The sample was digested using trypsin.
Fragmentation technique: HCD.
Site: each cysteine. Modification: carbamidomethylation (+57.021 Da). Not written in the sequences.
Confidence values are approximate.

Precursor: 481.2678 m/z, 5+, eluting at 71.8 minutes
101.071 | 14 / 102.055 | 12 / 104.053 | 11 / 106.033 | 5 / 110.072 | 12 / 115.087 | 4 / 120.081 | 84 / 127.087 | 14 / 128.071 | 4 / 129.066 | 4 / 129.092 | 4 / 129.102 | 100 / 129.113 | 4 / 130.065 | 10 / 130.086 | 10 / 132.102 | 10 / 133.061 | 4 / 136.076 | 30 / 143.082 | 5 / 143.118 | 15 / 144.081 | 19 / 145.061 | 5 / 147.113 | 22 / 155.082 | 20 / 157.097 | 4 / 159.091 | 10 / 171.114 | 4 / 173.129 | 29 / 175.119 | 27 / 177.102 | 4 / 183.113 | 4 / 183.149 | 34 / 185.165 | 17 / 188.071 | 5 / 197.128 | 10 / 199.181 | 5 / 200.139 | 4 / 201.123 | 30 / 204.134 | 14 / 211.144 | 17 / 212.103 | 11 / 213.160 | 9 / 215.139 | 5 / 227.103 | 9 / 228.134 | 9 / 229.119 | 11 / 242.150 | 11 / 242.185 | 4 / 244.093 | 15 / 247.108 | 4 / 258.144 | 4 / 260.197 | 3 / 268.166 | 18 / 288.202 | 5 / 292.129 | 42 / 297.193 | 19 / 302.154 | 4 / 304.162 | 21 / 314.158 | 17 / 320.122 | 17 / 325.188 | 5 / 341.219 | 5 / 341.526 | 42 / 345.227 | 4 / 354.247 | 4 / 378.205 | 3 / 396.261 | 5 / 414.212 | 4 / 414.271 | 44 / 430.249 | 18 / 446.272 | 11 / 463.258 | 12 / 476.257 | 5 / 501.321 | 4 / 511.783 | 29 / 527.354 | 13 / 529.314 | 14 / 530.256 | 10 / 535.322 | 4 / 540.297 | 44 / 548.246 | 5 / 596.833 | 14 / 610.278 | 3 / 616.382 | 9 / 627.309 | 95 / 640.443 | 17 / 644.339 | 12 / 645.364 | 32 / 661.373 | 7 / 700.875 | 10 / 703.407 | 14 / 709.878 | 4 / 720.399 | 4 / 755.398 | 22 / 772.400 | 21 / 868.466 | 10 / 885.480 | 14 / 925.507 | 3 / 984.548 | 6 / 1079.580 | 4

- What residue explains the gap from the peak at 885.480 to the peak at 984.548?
  The match is valine (V): gap 99.068, residue mass 99.068.

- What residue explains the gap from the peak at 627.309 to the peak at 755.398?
  A gap of 128.089 fits lysine (K), residue mass 128.095.

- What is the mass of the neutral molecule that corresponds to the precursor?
  2401.303 Da, i.e. (m/z − 1.00728) × 5.

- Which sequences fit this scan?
  KMGLVDQLVEPLGPGLKPPEER
Match confidence: 99%

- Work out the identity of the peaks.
  627.309,y5
540.297,y10^2
341.526,y9^3
645.364,y12^2
511.783,y9^2
175.119,y1
755.398,y6
772.400,b7
304.162,y2
430.249,b4
268.166,PLG internal
314.158,y5^2
596.833,y11^2
885.480,b8
529.314,b5
101.071,Q immonium
463.258,y8^2
644.339,b6
102.055,E immonium
212.103,GPG internal
104.053,M immonium
700.875,y13-18^2
530.256,y4
868.466,b8-17
984.548,b9
396.261,PGLK internal
325.188,LGPG internal
341.219,QLV internal
535.322,PLGPGL internal
709.878,y13^2
501.321,a5
302.154,MGL internal
1079.580,y10
129.113,R immonium
925.507,y8
378.205,y6^2
610.278,y5-17

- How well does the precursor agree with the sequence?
  The theoretical value, m/z 481.2681, yields a relative error of -0.5 ppm.

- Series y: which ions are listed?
  y1, y2, y4, y5, y6, y8, y9, y10, y11, y12 and y13.